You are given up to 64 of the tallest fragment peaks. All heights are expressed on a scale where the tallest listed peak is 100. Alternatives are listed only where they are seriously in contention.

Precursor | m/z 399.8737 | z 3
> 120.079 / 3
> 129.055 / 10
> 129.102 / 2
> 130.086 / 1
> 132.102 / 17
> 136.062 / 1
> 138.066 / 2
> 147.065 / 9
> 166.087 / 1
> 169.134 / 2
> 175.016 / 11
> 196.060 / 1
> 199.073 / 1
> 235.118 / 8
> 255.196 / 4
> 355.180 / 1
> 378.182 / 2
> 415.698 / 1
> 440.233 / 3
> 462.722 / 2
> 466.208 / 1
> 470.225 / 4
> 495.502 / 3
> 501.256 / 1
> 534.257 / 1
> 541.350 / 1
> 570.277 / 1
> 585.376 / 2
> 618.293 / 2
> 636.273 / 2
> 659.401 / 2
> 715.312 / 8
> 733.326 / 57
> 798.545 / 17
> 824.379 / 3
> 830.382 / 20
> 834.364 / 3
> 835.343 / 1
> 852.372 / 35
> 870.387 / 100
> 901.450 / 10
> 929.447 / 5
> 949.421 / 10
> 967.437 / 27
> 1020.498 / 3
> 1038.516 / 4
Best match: HPYRNSDPVI (98%)
PTMs: none | Molecular formula: C53H80N16O16 | Monoisotopic mass: 1196.5938 Da | Intensity explained: 63% | Bonds covered: 5 of 9 | Source protein: SAM domain-containing protein SAMSN-1 (SAMSN1, Q9NSI8) | Protein positions: 102-111 | Order taken from the database: H1-P2, Y3-S6
Fragment annotation: 132.10 y1 | 235.12 b2 | 378.18 b6²⁺ | 870.39 b7 | 967.44 b8 | 852.37 b7-H2O | 949.42 b8-H2O | 733.33 int(PYRNSD)

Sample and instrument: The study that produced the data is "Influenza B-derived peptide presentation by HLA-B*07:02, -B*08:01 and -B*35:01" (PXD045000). Organism of origin: Homo sapiens. Experimental condition: strain: C1R.B*35:01; material: B-lymphoblastoid cells; genotype: transfected with HLA-B*35:01; treatment: uninfected; extract: HLA class I peptides immunopurified with W6/32 antibody; fraction: pool 3. The experiment did not involve protease digestion of the sample. The experiment used Q Exactive as its mass spectrometer.